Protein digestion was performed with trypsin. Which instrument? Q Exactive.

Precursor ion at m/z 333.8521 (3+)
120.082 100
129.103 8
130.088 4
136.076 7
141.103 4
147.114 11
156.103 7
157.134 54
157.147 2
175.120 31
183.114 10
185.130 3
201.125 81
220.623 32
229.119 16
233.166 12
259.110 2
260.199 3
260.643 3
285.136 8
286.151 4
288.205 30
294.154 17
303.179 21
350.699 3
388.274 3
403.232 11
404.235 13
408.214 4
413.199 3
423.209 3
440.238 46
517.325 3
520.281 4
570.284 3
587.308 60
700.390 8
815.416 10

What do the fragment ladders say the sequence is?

The precursor has m/z 333.8521 and charge 3+, which gives a neutral mass of 998.534 Da.

The y-ion series, read from the C-terminus, with a start of 19.018 (water plus a proton):
y1 175.120: +156.102 = R
y2 303.179: +128.059 = Q
y3 440.238: +137.059 = H
y4 587.308: +147.070 = F
y5 700.390: +113.082 = L/I
y6 815.416: +115.026 = D
From the last y ion to the whole peptide (MH+): 184.13 = maybe A + L/I; order not shown

What the steps support is [184.13 Da]DLFHQR; they leave the rest open. L = Leu or Ile.

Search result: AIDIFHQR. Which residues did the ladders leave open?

The gap of 184.13 is AI, calculated 184.121.
Peptide mass: 998.530 Da (calculated).

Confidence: 0.99
Ion assignments: 175.120 y1+; 303.179 y2+; 440.238 y3+; 220.623 y3++; 587.308 y4+; 294.154 y4++; 700.390 y5+; 350.699 y5++; 815.416 y6+; 408.214 y6++; 185.130 b2+; 286.151 y2-NH3+; 423.209 y3-NH3+; 570.284 y4-NH3+; 157.134 a2+; 201.125 ID-CO internal; 229.119 ID internal; 285.136 FH internal; 120.082 F immonium